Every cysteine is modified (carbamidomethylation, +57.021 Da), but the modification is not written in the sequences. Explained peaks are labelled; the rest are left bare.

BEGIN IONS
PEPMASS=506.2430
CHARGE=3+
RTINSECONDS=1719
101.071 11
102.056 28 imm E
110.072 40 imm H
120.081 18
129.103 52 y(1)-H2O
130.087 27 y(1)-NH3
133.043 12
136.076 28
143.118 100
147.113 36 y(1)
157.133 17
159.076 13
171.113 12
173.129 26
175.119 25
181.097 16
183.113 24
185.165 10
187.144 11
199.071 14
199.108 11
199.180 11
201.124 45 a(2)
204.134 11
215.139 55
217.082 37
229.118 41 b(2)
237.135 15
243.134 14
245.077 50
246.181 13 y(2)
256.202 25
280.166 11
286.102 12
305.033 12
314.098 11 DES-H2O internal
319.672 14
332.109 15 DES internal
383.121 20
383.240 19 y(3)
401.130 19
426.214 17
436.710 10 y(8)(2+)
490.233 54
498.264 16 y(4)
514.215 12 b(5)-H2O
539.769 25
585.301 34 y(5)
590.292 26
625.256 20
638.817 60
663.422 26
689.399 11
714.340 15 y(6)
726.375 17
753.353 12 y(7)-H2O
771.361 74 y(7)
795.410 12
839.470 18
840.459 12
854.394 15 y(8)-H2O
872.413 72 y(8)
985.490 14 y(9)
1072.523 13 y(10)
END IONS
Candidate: IDESSLTGESDHVK
How sure: near certain, 99%
Formula: C62H101N17O27 | Theoretical neutral mass: 1515.7053 Da | Share of listed intensity explained: 39% | Neutral mass: 1515.707 Da

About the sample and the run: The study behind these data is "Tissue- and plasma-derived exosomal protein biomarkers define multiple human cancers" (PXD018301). The study covers Homo sapiens and Mus musculus. The protease here was trypsin. Peptide fragmentation: HCD.